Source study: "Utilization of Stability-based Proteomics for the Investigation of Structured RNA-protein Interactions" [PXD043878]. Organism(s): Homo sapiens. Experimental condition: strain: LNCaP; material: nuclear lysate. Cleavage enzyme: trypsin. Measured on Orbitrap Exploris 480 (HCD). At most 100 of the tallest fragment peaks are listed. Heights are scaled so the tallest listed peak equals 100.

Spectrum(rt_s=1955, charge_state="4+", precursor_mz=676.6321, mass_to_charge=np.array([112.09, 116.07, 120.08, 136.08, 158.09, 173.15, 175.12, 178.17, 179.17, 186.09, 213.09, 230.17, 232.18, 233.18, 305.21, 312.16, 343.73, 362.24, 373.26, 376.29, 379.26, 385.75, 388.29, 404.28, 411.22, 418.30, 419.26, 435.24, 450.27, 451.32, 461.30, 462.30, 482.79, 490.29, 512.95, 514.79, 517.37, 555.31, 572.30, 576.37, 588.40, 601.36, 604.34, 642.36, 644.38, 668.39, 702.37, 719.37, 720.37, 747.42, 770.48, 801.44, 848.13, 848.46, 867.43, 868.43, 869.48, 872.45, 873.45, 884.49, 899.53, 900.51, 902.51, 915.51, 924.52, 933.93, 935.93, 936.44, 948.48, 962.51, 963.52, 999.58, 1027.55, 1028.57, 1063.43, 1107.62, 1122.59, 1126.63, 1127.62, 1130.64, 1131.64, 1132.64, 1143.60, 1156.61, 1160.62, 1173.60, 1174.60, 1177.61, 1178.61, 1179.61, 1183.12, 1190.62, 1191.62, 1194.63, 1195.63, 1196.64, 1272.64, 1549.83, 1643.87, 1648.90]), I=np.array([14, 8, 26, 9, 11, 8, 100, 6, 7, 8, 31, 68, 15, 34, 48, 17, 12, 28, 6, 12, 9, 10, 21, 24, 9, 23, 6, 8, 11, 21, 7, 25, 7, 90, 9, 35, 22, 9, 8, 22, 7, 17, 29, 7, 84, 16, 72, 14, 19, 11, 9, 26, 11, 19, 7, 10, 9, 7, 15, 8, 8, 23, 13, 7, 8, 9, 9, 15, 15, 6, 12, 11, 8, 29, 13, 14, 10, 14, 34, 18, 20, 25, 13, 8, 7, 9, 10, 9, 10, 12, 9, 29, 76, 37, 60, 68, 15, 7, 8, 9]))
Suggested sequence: [+304.2071]-GQPDVVVK[+304.2071]EDEEYK[+304.2071]R [99%]
Molecular formula: C101[13C]21H198N24[15N]6O37
Monoisotopic mass: 2702.5061 Da
Mass error: -2.5 ppm
Intensity explained: 33%
Backbone bonds with an ion: 12 of 14
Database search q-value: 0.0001
Protein match: Acetyl-CoA acetyltransferase, mitochondrial (ACAT1, P24752)
Organism: Homo sapiens
Measured neutral mass: 2702.499 Da
Residues the ladder does not order: P3-D4, Y13-K14
What each peak is: y1 at 175.12 | y3 at 770.48 | y3^2 at 385.75 | y4 at 899.53 | y4^2 at 450.27 | y5 at 1028.57 | y5^2 at 514.79 | y6 at 1143.60 | y6^2 at 572.30 | y7 at 1272.64 | y9^2 at 902.51 | y13^2 at 1107.62 | b1 at 362.24 | b2 at 490.29 | b4 at 702.37 | b5 at 801.44 | b6 at 900.51 | b7 at 999.58 | y1-NH3 at 158.09 | a2 at 462.30 | int. PDV at 312.16 | int. PDVV at 411.22 | immonium R-NH3 at 112.09 | immonium Y at 136.08 | whole tag at 305.21